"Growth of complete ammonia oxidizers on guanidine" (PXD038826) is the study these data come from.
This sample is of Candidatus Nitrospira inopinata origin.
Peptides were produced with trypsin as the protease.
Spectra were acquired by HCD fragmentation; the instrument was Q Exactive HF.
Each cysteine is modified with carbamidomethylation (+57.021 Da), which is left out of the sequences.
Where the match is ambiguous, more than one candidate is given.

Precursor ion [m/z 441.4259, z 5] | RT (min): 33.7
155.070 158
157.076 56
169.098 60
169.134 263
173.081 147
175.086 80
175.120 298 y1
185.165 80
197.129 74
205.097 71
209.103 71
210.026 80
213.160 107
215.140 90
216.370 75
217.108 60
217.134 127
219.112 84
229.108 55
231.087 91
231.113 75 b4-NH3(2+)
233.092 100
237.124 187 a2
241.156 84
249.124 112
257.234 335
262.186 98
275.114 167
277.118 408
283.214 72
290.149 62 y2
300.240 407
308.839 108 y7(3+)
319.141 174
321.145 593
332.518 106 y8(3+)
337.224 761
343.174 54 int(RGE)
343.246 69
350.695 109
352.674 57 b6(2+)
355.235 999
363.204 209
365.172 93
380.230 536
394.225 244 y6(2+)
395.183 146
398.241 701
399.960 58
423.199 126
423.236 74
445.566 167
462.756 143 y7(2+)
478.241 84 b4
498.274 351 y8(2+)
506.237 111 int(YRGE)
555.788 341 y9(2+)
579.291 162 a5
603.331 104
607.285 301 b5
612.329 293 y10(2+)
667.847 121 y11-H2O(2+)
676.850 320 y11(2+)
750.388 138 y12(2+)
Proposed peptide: TYRGEPFELDAHLDRLDR
Reliability: 99%
Other contenders: -
Modified residues: none
Calculated monoisotopic mass: 2202.0818 Da
Error: +5.1 ppm
Cleavages seen: 11 of 17
From protein: D-alanine aminotransferase (dat, A0A0S4KTR3)
Position in protein: 38-55
Neutral mass: 2202.093 Da